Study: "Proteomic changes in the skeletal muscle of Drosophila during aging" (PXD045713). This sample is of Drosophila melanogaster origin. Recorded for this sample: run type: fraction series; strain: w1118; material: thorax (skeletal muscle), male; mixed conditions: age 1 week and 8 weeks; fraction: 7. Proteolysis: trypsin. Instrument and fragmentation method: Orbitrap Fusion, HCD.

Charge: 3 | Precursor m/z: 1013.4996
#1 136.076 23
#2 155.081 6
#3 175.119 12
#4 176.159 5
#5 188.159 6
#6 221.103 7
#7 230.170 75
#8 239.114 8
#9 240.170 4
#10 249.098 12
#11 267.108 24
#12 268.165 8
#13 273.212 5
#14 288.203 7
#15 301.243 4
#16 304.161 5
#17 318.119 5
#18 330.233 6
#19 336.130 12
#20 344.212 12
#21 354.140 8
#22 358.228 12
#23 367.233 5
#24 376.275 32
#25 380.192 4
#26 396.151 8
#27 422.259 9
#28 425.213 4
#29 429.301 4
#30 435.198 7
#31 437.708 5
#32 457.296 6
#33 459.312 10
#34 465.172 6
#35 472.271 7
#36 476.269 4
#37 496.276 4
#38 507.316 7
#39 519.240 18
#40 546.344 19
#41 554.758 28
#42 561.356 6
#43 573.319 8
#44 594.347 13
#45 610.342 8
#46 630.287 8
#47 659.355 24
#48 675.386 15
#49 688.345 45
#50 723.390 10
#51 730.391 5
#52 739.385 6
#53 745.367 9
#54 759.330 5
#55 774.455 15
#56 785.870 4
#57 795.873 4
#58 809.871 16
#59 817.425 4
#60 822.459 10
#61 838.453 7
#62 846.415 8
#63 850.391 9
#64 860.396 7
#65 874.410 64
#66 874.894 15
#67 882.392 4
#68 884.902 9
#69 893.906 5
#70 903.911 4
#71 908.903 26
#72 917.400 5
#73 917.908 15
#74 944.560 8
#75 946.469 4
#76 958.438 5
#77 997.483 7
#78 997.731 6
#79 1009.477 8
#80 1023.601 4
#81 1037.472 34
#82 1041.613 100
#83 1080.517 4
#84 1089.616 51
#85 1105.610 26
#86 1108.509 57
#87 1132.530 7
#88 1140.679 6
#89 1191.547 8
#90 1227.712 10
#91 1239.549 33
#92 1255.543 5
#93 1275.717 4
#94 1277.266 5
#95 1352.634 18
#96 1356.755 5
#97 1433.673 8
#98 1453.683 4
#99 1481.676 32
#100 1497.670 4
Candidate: [TMT6plex]-QNTDGEYAMLEHESVPGIVESM[Oxidation]K[TMT6plex]
Conf.: 0.40
Other contenders: [TMT6plex]-QNTDGEYAMLEHESVP[Oxidation]GIVESMK[TMT6plex] (0.30); [TMT6plex]-QNTDGEYAM[Oxidation]LEHESVPGIVESMK[TMT6plex] (0.20); [TMT6plex]-QNTDGEYAMLEH[Oxidation]ESVPGIVESMK[TMT6plex] (0.10)
Source protein: Isocitrate dehydrogenase (NAD(+)) 3 non-catalytic subunit gamma, isoform A (Idh3g, Q8MT18)
Location: 171-193
Precursor neutral mass: 3037.477 Da
Matched peaks (best match): imm. Y (136.076), tag ion (230.170), int PGI (268.165), a1 (330.233), int HES-18 (336.130), int HES (354.140), b1 (358.228), int VPGI (367.233), y1 (376.275), int LEH (380.192), int EHE (396.151), y2-64 (459.312), b2 (472.271), y6^2 (476.269), int PGIVE (496.276), y3-64 (546.344), b3 (573.319), y3 (610.342), y4-64 (675.386), b4 (688.345), y4 (739.385), b5 (745.367), y5-64 (774.455), b12^2 (809.871), y5 (838.453), a6 (846.415), b6 (874.410), b14-18^2 (908.903), b14^2 (917.908), y7-64 (944.560), b15-18^2 (958.438), a7 (1009.477), b7 (1037.472), y8-64 (1041.613), a8 (1080.517), y8 (1105.610), b8 (1108.509), y9-64 (1140.679), y10-64 (1227.712), b9 (1239.549), b10 (1352.634), y11-64 (1356.755), a11 (1453.683), b11 (1481.676)